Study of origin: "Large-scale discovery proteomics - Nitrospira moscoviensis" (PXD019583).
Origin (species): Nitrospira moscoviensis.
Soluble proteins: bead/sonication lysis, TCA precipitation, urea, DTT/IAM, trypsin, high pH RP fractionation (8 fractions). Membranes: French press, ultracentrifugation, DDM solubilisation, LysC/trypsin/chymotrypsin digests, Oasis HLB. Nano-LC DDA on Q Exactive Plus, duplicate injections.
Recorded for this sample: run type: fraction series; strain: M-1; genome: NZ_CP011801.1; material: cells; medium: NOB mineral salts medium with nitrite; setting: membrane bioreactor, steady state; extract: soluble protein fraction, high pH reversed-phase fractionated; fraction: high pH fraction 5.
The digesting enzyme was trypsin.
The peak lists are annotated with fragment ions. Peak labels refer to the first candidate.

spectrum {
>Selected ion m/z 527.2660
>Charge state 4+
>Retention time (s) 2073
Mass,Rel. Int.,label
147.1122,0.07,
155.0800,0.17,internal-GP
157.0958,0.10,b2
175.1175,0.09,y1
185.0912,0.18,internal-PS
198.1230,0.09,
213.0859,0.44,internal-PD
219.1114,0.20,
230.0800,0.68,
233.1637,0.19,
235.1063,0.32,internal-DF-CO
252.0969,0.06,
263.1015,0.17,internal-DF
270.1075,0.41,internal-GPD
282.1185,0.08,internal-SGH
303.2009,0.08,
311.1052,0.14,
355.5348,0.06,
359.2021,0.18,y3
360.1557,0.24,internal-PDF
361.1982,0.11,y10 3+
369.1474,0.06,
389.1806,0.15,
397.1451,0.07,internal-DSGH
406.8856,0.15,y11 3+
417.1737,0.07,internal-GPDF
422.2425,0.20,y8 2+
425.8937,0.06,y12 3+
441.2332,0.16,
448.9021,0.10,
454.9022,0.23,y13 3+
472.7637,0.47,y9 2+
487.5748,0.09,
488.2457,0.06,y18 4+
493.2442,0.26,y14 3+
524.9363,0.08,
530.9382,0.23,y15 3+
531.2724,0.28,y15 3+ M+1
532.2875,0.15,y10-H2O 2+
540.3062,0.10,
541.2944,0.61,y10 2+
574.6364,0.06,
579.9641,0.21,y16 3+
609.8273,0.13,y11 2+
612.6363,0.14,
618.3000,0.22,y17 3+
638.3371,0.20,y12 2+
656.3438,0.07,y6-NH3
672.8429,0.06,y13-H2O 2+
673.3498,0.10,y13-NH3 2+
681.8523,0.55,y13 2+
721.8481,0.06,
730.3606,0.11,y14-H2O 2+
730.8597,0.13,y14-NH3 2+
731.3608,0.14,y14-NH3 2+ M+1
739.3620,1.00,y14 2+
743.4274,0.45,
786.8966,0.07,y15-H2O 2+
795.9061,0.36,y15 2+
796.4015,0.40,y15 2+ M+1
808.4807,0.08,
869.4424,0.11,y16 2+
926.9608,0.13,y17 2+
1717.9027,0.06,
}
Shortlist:
1. VGPDFIDSGHHTAVTGRPSR, probability 99%
PTMs: none | Theoretical neutral mass: 2105.0402 Da | Precursor mass error: -2.5 ppm | Share of listed intensity explained: 75% | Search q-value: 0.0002 | Measured neutral mass: 2105.035 Da | Order not fixed by the main ion series: V1-G2, A13-R17, P18-S19